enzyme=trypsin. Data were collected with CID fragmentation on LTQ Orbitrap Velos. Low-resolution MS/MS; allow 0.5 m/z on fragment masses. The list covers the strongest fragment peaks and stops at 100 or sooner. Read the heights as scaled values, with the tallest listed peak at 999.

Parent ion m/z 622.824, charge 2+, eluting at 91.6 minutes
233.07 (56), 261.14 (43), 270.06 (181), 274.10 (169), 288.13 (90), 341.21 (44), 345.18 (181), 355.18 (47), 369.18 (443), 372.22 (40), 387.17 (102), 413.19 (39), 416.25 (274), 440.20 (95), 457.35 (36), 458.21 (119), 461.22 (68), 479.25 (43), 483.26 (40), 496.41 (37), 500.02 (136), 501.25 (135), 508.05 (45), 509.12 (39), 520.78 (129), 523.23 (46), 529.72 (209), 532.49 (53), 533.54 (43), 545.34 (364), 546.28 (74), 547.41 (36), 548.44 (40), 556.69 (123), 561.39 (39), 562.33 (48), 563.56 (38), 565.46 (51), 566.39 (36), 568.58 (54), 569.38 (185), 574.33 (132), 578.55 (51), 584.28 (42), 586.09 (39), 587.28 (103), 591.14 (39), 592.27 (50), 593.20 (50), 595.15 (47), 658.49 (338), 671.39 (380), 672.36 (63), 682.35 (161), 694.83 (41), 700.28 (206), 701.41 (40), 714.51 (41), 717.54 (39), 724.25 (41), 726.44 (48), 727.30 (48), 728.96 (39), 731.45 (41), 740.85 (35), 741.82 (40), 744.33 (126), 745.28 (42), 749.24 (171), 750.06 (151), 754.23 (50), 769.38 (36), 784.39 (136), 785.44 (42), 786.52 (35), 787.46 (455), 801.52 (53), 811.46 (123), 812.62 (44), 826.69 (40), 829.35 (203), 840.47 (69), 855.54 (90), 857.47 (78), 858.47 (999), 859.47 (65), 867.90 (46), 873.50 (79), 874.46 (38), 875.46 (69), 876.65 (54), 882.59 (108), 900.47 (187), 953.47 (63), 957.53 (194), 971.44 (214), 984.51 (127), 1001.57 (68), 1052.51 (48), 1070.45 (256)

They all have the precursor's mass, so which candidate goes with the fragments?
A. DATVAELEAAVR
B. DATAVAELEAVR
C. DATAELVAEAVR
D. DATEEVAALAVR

Option A, DATVAELEAAVR.

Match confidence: 99%
Interpreted peaks:
270.06 b3-H2O
274.10 y2
288.13 b3
345.18 y3
369.18 b4-H2O
387.17 b4
416.25 y4
440.20 b5-H2O
458.21 b5
529.72 y10^2
545.34 y5
546.28 y5 13C
587.28 b6
658.49 y6
682.35 b7-H2O
700.28 b7
701.41 b7 13C
769.38 y7-H2O
787.46 y7
811.46 b8-H2O
812.62 b8-H2O 13C
829.35 b8
840.47 y8-H2O
858.47 y8
859.47 y8 13C
900.47 b9
953.47 b10-H2O
957.53 y9
971.44 b10
1052.51 b11-H2O
1070.45 b11